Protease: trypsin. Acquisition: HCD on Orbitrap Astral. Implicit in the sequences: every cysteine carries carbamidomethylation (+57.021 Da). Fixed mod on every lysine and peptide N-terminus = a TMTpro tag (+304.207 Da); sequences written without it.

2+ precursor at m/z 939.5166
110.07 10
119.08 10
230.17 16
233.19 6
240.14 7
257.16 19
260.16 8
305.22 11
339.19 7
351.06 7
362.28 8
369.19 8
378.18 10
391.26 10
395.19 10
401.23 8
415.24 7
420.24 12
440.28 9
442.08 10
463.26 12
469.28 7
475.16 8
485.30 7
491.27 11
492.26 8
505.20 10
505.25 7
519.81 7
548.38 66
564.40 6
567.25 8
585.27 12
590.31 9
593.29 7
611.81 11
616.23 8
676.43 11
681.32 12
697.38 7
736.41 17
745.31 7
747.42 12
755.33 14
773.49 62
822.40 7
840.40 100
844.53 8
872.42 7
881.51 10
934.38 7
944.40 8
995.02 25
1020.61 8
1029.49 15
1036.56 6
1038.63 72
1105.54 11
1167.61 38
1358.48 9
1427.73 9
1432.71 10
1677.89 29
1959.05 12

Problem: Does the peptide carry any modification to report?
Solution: No modification to report.

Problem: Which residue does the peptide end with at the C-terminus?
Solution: Lysine, i.e. K.

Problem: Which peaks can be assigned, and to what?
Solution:
| m/z | ion |
|---|---|
| 548.38 | y2 +PK |
| 676.43 | y3 +Q |
| 773.49 | y4 +P |
| 844.53 | y5 +A |
| 1038.63 | y7 +PP |
| 519.81 | y7^2+ |
| 840.40 | b4 |
| 1105.54 | b7 +PPA |
| 1427.73 | b10 +PQP |
| 822.40 | b4-H2O |
| 440.28 | a1 |
| 697.38 | a3 |
| 491.27 | internal PPAPQ |
| 305.22 | whole tag |

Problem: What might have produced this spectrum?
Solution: YQEDPPAPQPK - very strong, 99%

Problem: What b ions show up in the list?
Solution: b4, b7 and b10.

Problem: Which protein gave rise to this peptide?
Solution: Tight junction protein 2 (TJP2, Q9UDY2), residues 479 to 489.

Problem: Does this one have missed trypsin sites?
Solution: No missed cleavages.